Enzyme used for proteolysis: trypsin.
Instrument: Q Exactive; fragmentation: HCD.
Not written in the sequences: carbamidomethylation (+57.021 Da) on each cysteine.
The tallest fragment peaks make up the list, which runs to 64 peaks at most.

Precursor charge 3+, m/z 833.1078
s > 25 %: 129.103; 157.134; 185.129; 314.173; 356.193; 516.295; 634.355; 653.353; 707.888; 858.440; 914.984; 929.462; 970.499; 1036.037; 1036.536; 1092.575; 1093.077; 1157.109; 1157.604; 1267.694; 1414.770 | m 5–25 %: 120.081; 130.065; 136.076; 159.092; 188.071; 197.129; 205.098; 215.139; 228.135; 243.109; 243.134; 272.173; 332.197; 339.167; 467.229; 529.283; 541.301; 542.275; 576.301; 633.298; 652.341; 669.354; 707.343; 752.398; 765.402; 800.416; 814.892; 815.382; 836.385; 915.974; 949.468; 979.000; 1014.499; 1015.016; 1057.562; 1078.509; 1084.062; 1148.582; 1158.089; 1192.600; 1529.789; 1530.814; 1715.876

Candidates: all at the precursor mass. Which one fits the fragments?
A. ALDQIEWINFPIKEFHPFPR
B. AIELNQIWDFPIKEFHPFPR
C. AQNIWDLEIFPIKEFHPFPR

Answer: B

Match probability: 0.99
Fragment annotation: 157.134 a2, 858.440 y13^2+, 707.888 y11^2+, 185.129 b2, 516.295 y4, 1267.694 y10, 914.984 y14^2+, 1157.604 y18^2+ iso1, 314.173 b3, 1036.536 y16^2+ iso1, 1093.077 y17^2+ iso1, 1036.037 y16^2+, 634.355 y10^2+, 356.193 LNQ internal, 1157.109 y18^2+, 653.353 y5, 1414.770 y11, 929.462 y7, 970.499 y15-NH3^2+, 1092.575 y17^2+, 243.109 NQ internal, 765.402 y12^2+, 800.416 y6, 1148.582 y18-NH3^2+, 1715.876 y13, 159.092 imm(W), 1529.789 y12, 215.139 IE-CO internal, 1057.562 y8, 272.173 y2, 1084.062 y17-NH3^2+, 243.134 IE internal, 228.135 LN internal, 120.081 imm(F), 542.275 NQIW internal, 541.301 b5, 652.341 b6-NH3, 669.354 b6, 529.283 y8^2+